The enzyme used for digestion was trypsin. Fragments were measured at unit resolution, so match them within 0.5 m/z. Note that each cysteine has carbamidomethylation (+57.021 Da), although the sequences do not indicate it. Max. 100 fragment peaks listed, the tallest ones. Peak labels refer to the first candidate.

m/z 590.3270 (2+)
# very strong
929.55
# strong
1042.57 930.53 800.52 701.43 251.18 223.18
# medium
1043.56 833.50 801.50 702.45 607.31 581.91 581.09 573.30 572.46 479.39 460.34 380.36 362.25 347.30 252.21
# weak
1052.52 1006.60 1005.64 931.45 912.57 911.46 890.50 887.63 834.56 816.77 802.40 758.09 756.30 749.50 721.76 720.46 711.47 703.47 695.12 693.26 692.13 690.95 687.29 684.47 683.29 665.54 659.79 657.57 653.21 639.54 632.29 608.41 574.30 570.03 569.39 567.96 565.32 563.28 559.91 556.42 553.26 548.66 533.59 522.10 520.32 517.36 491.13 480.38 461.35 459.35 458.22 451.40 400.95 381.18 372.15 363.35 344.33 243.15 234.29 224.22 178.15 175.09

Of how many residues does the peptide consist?
Length: 10 residues.

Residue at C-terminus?
Arginine, symbol R.

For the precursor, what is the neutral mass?
M = (m/z − 1.00728) × 2 = 1178.639 Da.

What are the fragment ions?
ion	m/z
y8	929.55
y8+i	930.53
b2	251.18
y9	1042.57
y7	800.52
a2	223.18
y6	701.43
y5	573.30
precursor-H2O²⁺	581.09
y9+i	1043.56
b3-H2O	362.25
y7+i	801.50
y4	460.34
b7	833.50
b4	479.39
y3	347.30
b3	380.36
b5	607.31
b6	720.46
b7+i	834.56
y8-H2O	911.46
b9	1005.64
y5+i	574.30
b9+i	1006.60
b3-H2O+i	363.35
b3+i	381.18
b4+i	480.38
b5+i	608.41

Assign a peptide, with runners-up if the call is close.
1. HIEVQILGDR, confident